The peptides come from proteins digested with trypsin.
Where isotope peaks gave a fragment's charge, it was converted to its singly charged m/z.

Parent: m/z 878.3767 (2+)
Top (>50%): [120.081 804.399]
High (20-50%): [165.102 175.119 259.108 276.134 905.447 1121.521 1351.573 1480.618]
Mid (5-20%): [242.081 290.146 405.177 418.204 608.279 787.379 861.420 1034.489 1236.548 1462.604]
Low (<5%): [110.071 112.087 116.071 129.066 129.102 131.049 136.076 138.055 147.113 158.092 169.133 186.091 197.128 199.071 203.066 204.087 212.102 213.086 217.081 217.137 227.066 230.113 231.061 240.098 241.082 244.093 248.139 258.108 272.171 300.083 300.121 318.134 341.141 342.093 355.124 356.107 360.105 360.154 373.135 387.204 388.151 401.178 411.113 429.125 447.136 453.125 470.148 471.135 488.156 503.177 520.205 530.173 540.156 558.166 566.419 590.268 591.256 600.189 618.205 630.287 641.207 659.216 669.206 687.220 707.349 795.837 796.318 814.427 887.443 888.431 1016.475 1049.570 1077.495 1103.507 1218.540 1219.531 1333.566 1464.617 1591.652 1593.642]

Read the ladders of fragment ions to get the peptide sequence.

The precursor ion (m/z 878.3767, charge 2+) has a neutral mass of 1754.739 Da.

Reading from the C-terminal end, the y series starts at water plus a proton (19.018):
y1 175.119: +156.101 = R
y2 290.146: +115.027 = D
y3 418.204: +128.058 = Q
y4 608.279: +190.075 = W(+3.99)
y5 707.349: +99.070 = V
y6 804.399: +97.050 = P
y7 905.447: +101.048 = T
y8 1034.489: +129.042 = E
y9 1121.521: +87.032 = S
y10 1236.548: +115.027 = D
y11 1351.573: +115.025 = D
y12 1480.618: +129.045 = E
Intact peptide (MH+) less the final y ion: 275.13 = maybe F + Q, or K + M(+15.99); order not shown

Beginning at a proton (1.007), read the b ions from the N-terminus:
b2 276.134: +275.127 = maybe F + Q, or K + M(+15.99); order not shown
b3 405.177: +129.043 = E
b4 520.205: +115.028 = D

Partial sequence: <275.127>EDDSETPVW(+3.99)QDR.

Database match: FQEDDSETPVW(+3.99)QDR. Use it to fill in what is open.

275.127: FQ, 275.127 by calculation
The peptide's calculated mass is 1754.738 Da.

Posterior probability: 90%
Interpreted peaks:
- R-NH3 immonium, 112.09
- F immonium, 120.08
- y1-NH3, 158.09
- int. PV-CO, 169.13
- y1, 175.12
- int. PV, 197.13
- int. SE-H2O, 199.07
- int. DS, 203.07
- int. SE, 217.08
- int. QE-CO, 230.11
- int. DD, 231.06
- int. QE-H2O, 240.10
- int. QD, 244.09
- a2, 248.14
- int. QE, 258.11
- b2-NH3, 259.11
- b2, 276.13
- y2, 290.15
- int. EDD-H2O, 342.09
- int. QED-H2O, 355.12
- int. EDD, 360.11
- int. QED, 373.14
- int. PVW(+3.99), 387.20
- b3-NH3, 388.15
- y3-NH3, 401.18
- b3, 405.18
- y3, 418.20
- int. EDDS, 447.14
- b4-NH3, 503.18
- b4, 520.21
- y4-H2O, 590.27
- y4-NH3, 591.26
- y4, 608.28
- b5-NH3, 618.21
- int. PVW(+3.99)QD, 630.29
- y5, 707.35
- y6-NH3, 787.38
- y13-H2O++, 795.84
- y6, 804.40
- y7-H2O, 887.44
- y7, 905.45
- y8-H2O, 1016.48
- y8, 1034.49
- y9-H2O, 1103.51
- y9, 1121.52
- y10-H2O, 1218.54
- y10-NH3, 1219.53
- y10, 1236.55
- y11-H2O, 1333.57
- y11, 1351.57
- y12-H2O, 1462.60
- y12, 1480.62
- y13-NH3, 1591.65